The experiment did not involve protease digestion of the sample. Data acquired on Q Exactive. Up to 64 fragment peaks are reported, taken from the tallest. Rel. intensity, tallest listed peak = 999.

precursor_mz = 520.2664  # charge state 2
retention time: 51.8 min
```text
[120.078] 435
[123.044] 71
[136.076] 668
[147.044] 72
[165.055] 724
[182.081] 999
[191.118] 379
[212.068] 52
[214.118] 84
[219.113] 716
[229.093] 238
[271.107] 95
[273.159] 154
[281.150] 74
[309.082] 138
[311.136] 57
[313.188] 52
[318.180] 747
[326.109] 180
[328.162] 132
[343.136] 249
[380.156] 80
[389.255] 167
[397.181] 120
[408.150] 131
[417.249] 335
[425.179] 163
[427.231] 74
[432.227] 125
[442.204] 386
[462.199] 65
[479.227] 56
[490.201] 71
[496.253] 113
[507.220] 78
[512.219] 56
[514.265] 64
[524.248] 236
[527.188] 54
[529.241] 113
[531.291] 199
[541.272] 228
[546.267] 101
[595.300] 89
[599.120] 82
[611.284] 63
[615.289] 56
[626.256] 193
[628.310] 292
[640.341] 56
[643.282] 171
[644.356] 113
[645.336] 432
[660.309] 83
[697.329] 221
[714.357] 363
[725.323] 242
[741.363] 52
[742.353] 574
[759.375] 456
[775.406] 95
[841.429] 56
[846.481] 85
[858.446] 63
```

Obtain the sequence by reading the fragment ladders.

Charge 2+ and m/z 520.2664 put the neutral mass of the precursor at 1038.518 Da.

From the N-terminus, the b series, with one proton (1.007) as its origin:
b2 219.113: +218.106 = a mass that would fit A + F
b3 318.180: +99.067 = V
b4 417.249: +99.069 = V
b5 531.291: +114.042 = N
b6 645.336: +114.045 = N
b7 759.375: +114.039 = N
b8 858.446: +99.071 = V
Interval from the last b ion to the full peptide (MH+ less H2O): 163.07 = Y

Sequence with mass gaps: [gap 218.106]VVNNNVY.

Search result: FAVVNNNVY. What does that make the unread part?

FA accounts for the 218.106 gap (calc. 218.106).
Calculated mass 1038.513 Da; observed 1038.518 Da.

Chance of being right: 0.99
Fragment matches:
- imm F, 120.078
- imm Y, 136.076
- y1+, 182.081
- a2+, 191.118
- int VN, 214.118
- b2+, 219.113
- int NN, 229.093
- y2+, 281.150
- int VVN, 313.188
- b3+, 318.180
- int VNN, 328.162
- int NNN, 343.136
- a4+, 389.255
- b4+, 417.249
- int VVNN, 427.231
- int VNNN, 442.204
- b5-NH3+, 514.265
- b5+, 531.291
- b6-NH3+, 628.310
- b6+, 645.336
- b7-H2O+, 741.363
- b7-NH3+, 742.353
- b7+, 759.375
- b8-NH3+, 841.429
- b8+, 858.446